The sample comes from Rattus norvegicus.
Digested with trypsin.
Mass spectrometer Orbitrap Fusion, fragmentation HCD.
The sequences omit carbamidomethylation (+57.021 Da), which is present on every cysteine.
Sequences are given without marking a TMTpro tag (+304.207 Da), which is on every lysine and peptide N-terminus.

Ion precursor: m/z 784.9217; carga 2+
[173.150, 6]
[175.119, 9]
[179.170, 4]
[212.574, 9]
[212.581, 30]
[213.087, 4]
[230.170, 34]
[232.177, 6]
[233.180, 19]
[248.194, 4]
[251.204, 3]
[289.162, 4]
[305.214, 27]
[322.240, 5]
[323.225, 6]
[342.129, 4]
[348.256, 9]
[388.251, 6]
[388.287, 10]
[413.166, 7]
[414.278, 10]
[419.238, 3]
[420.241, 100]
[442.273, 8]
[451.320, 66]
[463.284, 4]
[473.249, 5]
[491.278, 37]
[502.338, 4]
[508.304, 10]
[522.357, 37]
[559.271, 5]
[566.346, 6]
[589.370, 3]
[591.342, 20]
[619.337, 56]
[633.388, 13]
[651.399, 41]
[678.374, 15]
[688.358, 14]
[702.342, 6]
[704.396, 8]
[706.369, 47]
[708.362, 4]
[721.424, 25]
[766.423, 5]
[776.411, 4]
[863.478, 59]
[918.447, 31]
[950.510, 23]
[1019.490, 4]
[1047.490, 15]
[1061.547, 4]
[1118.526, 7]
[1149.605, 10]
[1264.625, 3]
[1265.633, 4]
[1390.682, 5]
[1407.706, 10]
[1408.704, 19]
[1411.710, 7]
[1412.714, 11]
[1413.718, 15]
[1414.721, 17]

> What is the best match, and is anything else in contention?
DAQSPDEAK
Probability: 99%

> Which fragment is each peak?
* 420.241 = b1
* 451.320 = y1
* 863.478 = y5
* 619.337 = b3
* 706.369 = b4
* 651.399 = y3
* 491.278 = b2
* 522.357 = y2
* 918.447 = b6
* 305.214 = whole tag
* 950.510 = y6
* 591.342 = a3
* 1047.490 = b7
* 678.374 = a4
* 688.358 = b4-H2O
* 633.388 = y3-H2O
* 1149.605 = y8
* 413.166 = int(PDEA)
* 1118.526 = b8
* 766.423 = y4
* 463.284 = a2
* 776.411 = parent-NH3++
* 1061.547 = y7-NH3
* 213.087 = int(PD)
* 342.129 = int(PDE)
* 1019.490 = a7

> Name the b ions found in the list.
b1, b2, b3, b4, b6, b7 and b8.

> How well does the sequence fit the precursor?
The error is -3.2 ppm relative to the theoretical m/z of 784.9242.